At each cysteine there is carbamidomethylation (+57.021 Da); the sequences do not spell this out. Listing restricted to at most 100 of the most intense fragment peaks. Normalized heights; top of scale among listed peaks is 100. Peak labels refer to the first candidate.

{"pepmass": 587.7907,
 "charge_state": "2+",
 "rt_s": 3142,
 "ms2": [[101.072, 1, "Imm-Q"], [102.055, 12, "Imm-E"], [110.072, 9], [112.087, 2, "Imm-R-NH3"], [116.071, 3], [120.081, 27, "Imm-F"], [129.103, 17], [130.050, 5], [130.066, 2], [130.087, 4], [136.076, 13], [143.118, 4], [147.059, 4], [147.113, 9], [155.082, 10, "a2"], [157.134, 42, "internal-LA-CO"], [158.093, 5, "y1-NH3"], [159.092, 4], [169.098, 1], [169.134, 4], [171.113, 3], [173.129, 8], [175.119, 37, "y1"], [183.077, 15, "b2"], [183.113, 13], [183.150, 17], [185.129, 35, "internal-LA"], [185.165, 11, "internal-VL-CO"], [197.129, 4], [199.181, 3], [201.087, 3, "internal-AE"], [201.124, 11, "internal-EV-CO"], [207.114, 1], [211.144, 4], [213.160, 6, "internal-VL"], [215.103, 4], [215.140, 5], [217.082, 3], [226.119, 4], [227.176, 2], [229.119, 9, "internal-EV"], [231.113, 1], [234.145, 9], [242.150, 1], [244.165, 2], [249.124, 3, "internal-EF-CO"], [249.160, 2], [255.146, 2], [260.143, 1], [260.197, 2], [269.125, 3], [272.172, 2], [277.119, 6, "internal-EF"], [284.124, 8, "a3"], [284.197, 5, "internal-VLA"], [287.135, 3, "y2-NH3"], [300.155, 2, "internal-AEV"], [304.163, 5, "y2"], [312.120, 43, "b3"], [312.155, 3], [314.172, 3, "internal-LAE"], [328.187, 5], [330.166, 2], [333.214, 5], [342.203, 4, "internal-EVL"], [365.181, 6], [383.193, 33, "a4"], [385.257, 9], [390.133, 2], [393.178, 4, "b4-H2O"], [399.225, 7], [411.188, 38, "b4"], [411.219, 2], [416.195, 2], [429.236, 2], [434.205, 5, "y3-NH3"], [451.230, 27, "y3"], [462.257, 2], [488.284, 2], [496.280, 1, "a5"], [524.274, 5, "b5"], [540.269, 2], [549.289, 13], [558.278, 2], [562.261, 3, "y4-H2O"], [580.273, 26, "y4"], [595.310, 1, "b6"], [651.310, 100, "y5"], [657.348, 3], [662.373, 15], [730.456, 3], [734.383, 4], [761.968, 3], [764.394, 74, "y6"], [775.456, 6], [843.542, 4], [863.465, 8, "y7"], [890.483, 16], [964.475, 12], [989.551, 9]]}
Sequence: [Gln->pyro-Glu]-QAEVLAEFER
Reliability: 99%
Close rivals: none found
PTMs: cyclisation to pyroglutamate on the N-terminus
Chemical formula: C52H79N13O18
Calculated mass: 1173.5666 Da
Error: +0.2 ppm
Share of listed intensity explained: 67%
Bond coverage: 8 of 9
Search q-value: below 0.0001
Stretches of unproven order: Q1-A2

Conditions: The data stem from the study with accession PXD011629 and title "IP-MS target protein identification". Experimental condition: material: SDS-PAGE gel band of immunoprecipitate; treatment: immunoprecipitation with monoclonal antibody; extract: antibody pull-down, in-gel digest. Proteolysis was carried out with trypsin. How were the ions fragmented? By HCD.